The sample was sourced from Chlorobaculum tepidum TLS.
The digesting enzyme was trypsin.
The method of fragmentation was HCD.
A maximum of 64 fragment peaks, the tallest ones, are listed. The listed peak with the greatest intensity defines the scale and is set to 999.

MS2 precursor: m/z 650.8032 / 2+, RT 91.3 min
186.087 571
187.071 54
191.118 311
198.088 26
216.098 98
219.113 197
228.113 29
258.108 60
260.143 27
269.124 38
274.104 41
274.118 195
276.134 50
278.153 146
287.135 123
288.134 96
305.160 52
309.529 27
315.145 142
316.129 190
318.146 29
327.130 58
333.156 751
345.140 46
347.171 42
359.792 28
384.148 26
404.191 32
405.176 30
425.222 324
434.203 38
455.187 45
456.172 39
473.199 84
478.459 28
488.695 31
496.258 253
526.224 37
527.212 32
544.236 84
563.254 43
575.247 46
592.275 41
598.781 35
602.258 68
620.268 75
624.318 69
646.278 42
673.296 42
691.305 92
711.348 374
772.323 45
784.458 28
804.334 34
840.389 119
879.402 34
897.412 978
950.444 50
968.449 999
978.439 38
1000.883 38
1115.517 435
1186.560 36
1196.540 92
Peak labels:
* 278.153 = y2+
* 425.222 = y3+
* 496.258 = y4+
* 624.318 = y5+
* 711.348 = y6+
* 840.389 = y7+
* 897.412 = y8+
* 968.449 = y9+
* 1115.517 = y10+
* 1186.560 = y11+
* 186.087 = b2+
* 333.156 = b3+
* 404.191 = b4+
* 260.143 = y2-H2O+
* 347.171 = y6-H2O++
* 879.402 = y8-H2O+
* 950.444 = y9-H2O+
* 315.145 = b3-H2O+
* 316.129 = b3-NH3+
* 305.160 = a3+
* 187.071 = GE internal
* 191.118 = AF-CO internal
* 198.088 = SQ-H2O internal
* 216.098 = SQ internal
* 219.113 = AF internal
* 258.108 = AGE internal
* 269.124 = SQA-H2O internal
* 274.104 = GES internal
* 276.134 = FAG internal
* 287.135 = SQA internal
* 327.130 = ESQ-H2O internal
* 345.140 = ESQ internal
* 405.176 = FAGE internal
* 434.203 = SQAF internal
Assignment: NAFAGESQAFMK
Confidence: firm, 99%
Could also be: none
Mods: none; Chemical formula: C57H85N15O18S; Calculated mass: 1299.5918 Da; Error: +0.1 ppm; Explained intensity: 81%; Backbone bonds with an ion: 10 of 11; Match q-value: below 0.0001; Protein: Rubrerythrin (CT1327, Q8KCT4); Position in protein: 10-21; Taxon: Chlorobaculum tepidum; Order not shown by the fragments: M11-K12